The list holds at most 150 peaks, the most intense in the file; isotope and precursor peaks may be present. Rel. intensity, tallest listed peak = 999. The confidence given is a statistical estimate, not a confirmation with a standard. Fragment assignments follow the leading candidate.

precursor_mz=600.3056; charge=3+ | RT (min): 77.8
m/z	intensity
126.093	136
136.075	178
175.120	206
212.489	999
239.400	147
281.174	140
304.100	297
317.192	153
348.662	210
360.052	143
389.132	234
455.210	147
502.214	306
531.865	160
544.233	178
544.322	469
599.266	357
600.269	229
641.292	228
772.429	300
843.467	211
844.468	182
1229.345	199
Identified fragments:
175.120  y1
317.192  y3
544.322  y5
772.429  y7
843.467  y8
389.132  b3
502.214  b4
641.292  int PPPYAD
126.093  imm(K(ac)-NH3)
136.075  imm(Y)
844.468  y8 13C
Candidates, best first:
#1 PMC[Carbamidomethyl]IPPPYADLGK[Acetyl]AAR	probable
Molecular formula: C80H127N21O22S2
Calculated monoisotopic mass: 1797.8906 Da
Precursor error: +2.4 ppm
Explained intensity: 45%
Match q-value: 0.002
Protein's organism: Mus musculus
Precursor neutral mass: 1797.895 Da

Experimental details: Sample: Mus musculus. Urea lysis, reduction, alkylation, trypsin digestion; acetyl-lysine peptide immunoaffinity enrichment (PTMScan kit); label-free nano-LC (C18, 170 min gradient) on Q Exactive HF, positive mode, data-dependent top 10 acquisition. Sample conditions: strain: 3T3-L1; material: differentiating adipocyte cells; extract: acetyl-lysine peptide immunoaffinity enrichment. Peptides were produced with trypsin as the protease. Measured on Q Exactive HF.